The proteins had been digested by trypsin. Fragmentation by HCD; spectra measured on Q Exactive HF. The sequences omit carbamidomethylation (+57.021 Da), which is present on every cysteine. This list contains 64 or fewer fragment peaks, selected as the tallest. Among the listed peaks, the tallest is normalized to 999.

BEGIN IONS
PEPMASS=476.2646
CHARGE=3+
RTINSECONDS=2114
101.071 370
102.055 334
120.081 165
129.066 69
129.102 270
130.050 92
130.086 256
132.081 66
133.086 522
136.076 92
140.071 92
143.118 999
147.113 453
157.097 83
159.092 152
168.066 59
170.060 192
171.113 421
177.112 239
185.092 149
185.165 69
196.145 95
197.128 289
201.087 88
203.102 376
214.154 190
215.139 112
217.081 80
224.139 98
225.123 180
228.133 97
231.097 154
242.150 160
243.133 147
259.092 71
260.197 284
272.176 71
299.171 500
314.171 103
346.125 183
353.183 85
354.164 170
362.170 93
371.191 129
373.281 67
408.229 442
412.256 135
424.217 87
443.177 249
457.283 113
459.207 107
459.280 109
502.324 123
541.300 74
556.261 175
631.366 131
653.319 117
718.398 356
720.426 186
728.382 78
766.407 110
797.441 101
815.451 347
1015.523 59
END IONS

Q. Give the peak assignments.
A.
y1: 147.113
y2: 260.197
y3: 373.281
y4: 502.324
y5: 631.366
y6: 718.398
y7: 815.451
y7++: 408.229
y9: 1015.523
b2: 171.113
b3: 299.171
b4: 412.256
b5: 541.300
y1-H2O: 129.102
y1-NH3: 130.086
y7-H2O: 797.441
a2: 143.118
int LEA: 314.171
int SEE: 346.125
int QLE-H2O: 353.183
int QLE: 371.191
int PSEE: 443.177
int SEEI: 459.207
int PSEEI: 556.261
immonium Q: 101.071
immonium E: 102.055

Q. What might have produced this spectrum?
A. AVQLEAPSEEIIK
Conf.: confident, 99%

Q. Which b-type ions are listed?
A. b2, b3, b4 and b5.

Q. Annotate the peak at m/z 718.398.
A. m/z 718.398 is assigned as y6, that is, the last 6 residues (SEEIIK), charge 1+.